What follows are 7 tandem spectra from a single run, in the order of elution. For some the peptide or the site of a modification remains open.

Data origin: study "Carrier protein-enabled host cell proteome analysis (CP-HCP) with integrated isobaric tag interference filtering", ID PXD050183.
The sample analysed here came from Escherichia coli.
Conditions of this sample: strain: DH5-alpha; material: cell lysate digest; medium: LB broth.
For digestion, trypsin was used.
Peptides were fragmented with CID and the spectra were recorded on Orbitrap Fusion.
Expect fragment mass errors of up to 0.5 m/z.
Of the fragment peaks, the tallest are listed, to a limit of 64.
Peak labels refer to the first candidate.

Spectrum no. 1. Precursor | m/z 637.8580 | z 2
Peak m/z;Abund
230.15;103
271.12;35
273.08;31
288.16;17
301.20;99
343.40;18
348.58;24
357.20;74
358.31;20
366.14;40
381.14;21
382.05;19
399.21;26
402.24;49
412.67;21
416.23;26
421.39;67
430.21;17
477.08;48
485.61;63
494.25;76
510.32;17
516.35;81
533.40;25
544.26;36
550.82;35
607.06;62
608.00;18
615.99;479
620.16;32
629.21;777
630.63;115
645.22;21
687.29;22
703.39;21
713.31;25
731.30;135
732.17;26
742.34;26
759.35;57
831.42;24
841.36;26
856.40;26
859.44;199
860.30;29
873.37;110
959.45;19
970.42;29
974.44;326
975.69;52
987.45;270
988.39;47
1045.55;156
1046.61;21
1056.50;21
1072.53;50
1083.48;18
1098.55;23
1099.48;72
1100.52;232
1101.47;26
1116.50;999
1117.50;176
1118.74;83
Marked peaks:
| m/z | ion |
|---|---|
| 629.21 | parent-H2O++ |
| 974.44 | y8 |
| 987.45 | b7 |
| 1100.52 | b8 |
| 859.44 | b6 |
| 731.30 | b5 |
| 873.37 | y7 |
| 301.20 | b1 |
| 516.35 | b3 |
| 759.35 | y6 |
| 1072.53 | a8 |
| 402.24 | b2 |
| 988.39 | b7 M+1 |
| 544.26 | y4 |
| 271.12 | y2-NH3 |
| 970.42 | b7-NH3 |
| 860.30 | b6 M+1 |
| 856.40 | y7-NH3 |
| 742.34 | y6-NH3 |
| 416.23 | y3 |
| 732.17 | b5 M+1 |
| 1101.47 | b8 M+1 |
| 399.21 | y3-NH3 |
| 841.36 | b6-H2O |
| 713.31 | b5-H2O |
| 831.42 | a6 |
| 703.39 | a5 |
| 645.22 | y5 |
| 1083.48 | b8-NH3 |
| 288.16 | y2 |
Match: (+229.16)-ATNNTQQLR
Match confidence: high
Precursor error: +5.7 ppm
From protein: 2-dehydro-3-deoxy-D-gluconate 5-dehydrogenase (kduD, P37769)
Protein's organism: Escherichia coli
Cleavage: one end was not made by the enzyme

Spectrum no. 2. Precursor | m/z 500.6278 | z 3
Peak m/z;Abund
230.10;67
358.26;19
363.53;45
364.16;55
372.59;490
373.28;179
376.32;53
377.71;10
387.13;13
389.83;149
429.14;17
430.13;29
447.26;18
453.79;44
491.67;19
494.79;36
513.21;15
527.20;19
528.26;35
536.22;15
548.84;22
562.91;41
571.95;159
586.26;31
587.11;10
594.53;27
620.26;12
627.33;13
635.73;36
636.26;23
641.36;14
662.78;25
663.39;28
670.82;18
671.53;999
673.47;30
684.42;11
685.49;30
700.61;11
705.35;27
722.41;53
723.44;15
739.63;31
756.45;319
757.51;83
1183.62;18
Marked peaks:
| m/z | ion |
|---|---|
| 571.95 | y8++ |
| 389.83 | b5++ |
| 722.41 | y4 |
| 376.32 | y1 |
| 453.79 | b6++ |
| 494.79 | parent-H2O+++ |
| 528.26 | b3 |
| 594.53 | y3 |
| 705.35 | y4-NH3 |
| 723.44 | y4 M+1 |
Match: (+229.16)-QAVLDQFAK(+229.16) + a sodium ion in place of a proton (+21.982 Da) (site open)
Match confidence: low

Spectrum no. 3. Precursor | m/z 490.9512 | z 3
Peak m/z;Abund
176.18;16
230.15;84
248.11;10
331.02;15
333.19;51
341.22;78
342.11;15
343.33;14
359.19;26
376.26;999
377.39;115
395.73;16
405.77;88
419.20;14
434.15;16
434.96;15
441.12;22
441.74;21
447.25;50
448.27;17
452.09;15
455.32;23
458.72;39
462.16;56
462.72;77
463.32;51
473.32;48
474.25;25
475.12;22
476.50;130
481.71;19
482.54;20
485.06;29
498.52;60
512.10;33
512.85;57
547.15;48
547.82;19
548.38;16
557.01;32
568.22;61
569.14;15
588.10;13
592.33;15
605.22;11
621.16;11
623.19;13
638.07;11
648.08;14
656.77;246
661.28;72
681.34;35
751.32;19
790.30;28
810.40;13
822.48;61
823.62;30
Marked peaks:
| m/z | ion |
|---|---|
| 476.50 | y4 |
| 405.77 | b5++ |
| 462.72 | b6++ |
| 661.28 | y6 |
| 568.22 | b3 |
| 547.15 | y5 |
| 681.34 | b4 |
| 790.30 | y7 |
| 569.14 | b3 M+1 |
Match: (+229.16)-LPQLENAGMLR
Match confidence: fairly high
Precursor error: +6.1 ppm
From protein: Ribosome-binding ATPase YchF (ychF, P0ABU3)
Protein's organism: Escherichia coli
Cleavage: one end was not made by the enzyme

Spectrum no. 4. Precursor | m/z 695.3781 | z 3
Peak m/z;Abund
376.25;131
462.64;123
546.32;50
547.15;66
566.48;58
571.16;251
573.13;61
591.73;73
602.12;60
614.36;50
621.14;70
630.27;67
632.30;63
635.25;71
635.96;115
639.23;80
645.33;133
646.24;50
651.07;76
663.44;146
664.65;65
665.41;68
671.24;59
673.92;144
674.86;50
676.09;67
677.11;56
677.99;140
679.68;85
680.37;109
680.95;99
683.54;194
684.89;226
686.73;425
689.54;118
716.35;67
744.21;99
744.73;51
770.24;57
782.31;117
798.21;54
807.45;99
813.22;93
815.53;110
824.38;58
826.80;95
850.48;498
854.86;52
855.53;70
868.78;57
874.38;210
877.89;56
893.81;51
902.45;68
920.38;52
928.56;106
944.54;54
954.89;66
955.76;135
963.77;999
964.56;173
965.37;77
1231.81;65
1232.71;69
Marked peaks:
| m/z | ion |
|---|---|
| 850.48 | y6-NH3 |
| 686.73 | b4 |
| 571.16 | y9++ |
| 684.89 | b10++ |
| 376.25 | y1 |
| 462.64 | y7++ |
| 689.54 | parent-H2O+++ |
| 815.53 | b5 |
| 813.22 | y13++ |
| 944.54 | b6 |
| 546.32 | y3 |
Match: (+229.16)-TEIIEESEGEVAGIK(+229.16), carrying a sodium ion in place of a proton (+21.982 Da) at an undetermined site
Match confidence: fairly high
From protein: Peptide chain release factor 2 (prfB, P66024)
Protein's organism: Escherichia coli

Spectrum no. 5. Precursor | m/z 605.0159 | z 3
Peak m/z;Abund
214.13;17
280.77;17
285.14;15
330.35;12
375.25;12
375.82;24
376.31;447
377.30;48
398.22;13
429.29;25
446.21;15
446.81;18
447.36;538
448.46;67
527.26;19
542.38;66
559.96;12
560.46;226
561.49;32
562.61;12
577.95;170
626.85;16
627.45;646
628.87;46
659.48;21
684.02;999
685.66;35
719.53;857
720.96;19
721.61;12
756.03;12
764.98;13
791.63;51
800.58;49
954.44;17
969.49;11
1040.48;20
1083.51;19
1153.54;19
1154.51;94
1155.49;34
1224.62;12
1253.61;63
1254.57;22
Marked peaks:
| m/z | ion |
|---|---|
| 684.02 | b13++ |
| 719.53 | b14++ |
| 627.45 | b12++ |
| 447.36 | y2 |
| 376.31 | y1 |
| 560.46 | y3 |
| 577.95 | b11++ |
| 1154.51 | b11 |
| 448.46 | y2 M+1 |
| 1253.61 | b12 |
| 791.63 | y13-H2O++ |
| 800.58 | y13++ |
| 377.30 | y1 M+1 |
| 1155.49 | b11 M+1 |
| 561.49 | y3 M+1 |
| 429.29 | y2-H2O |
| 1254.57 | b12 M+1 |
| 659.48 | y4 |
| 1083.51 | b10 |
| 527.26 | b5 |
| 214.13 | b2 |
| 954.44 | b9 |
| 285.14 | b3 |
| 398.22 | b4 |
Match: NVALEEQAVEAVLAK(+229.16)
Match confidence: high
Precursor error: +3.5 ppm
From protein: Trigger factor (tig, P0A851)
Protein's organism: Escherichia coli

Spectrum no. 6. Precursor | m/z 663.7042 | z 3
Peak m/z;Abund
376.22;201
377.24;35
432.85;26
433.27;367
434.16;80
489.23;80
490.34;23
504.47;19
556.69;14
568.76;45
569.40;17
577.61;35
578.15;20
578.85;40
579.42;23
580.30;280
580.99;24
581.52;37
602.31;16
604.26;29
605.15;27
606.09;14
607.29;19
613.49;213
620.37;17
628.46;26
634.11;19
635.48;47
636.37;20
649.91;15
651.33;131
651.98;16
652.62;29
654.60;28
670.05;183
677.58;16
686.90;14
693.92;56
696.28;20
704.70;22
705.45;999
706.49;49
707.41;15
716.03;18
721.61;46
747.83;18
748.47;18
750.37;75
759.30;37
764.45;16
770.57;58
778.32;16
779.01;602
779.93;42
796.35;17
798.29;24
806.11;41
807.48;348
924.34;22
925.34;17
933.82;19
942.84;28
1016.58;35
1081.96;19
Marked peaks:
| m/z | ion |
|---|---|
| 705.45 | b11++ |
| 779.01 | b12++ |
| 433.27 | y2 |
| 807.48 | b13++ |
| 580.30 | y3 |
| 613.49 | b9++ |
| 376.22 | y1 |
| 670.05 | b10++ |
| 651.33 | y4 |
| 434.16 | y2 M+1 |
| 377.24 | y1 M+1 |
| 924.34 | b6 |
Match: (+229.16)-SNFFAQTEALAFGK(+229.16)
Match confidence: high
Precursor error: +6.8 ppm
From protein: Glucose-6-phosphate isomerase (pgi, P0A6T2)
Protein's organism: Escherichia coli
Cleavage: one end was not made by the enzyme

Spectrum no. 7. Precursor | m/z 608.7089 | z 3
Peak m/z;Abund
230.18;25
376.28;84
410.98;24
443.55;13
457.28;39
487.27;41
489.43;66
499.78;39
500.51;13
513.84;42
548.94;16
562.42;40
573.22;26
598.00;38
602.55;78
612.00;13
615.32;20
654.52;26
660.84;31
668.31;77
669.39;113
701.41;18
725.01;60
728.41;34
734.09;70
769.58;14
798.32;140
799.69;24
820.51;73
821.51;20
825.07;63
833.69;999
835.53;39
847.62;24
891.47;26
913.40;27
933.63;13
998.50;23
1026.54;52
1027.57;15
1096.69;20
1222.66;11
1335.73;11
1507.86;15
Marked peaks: no ion series assigned
Match: no confident match